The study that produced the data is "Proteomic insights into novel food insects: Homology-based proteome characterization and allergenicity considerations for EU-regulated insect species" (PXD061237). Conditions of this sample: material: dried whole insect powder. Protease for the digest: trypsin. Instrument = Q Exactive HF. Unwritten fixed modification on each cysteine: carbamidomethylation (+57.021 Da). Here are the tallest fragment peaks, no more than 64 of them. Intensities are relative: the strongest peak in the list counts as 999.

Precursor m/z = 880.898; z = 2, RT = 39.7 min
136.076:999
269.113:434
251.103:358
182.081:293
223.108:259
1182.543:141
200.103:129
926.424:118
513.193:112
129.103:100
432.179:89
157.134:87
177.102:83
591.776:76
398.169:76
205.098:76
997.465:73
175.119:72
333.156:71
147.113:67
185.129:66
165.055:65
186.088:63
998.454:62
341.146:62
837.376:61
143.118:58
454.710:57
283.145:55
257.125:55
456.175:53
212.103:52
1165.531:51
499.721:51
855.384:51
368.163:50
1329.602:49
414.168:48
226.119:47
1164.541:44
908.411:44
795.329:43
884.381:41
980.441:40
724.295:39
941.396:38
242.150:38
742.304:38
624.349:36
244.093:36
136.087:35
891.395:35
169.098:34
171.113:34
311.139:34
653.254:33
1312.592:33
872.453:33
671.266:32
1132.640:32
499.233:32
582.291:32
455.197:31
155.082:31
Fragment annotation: y_1 at 182.08; y_2 at 269.11; y_3 at 432.18; b_2 at 185.13; b_3 at 242.15; b_6 at 582.29; b_9 at 855.38; b_10 at 926.42; b_11 at 997.47; b_13 at 1182.54; b_14 at 1329.60; y_2-H2O at 251.10; y_3-H2O at 414.17; b_9-H2O at 837.38; b_10-H2O at 908.41; b_11-NH3 at 980.44; b_13-H2O at 1164.54; b_14-NH3 at 1312.59; a_2 at 157.13; int IG-CO at 143.12; int GP at 155.08; int IG at 171.11; int GF-CO at 177.10; int QG at 186.09; int AQ at 200.10; int GF at 205.10; int PN at 212.10; int NE at 244.09; int AQG at 257.13; int FY-CO at 283.15; int FY at 311.14; int QGF at 333.16; int PNE at 341.15; int GFY at 368.16; int FYS at 398.17; int GFYS at 455.20; int PNED at 456.18; int PNEDG at 513.19; imm. Y at 136.08
Ranking: {"AIGPNEDGTAAQGFYSY": 0.99}
Modified residues: none | Elemental formula: C78H109N19O28 | Monoisotopic mass: 1759.7689 Da | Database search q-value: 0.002 | Observed mass: 1759.781 Da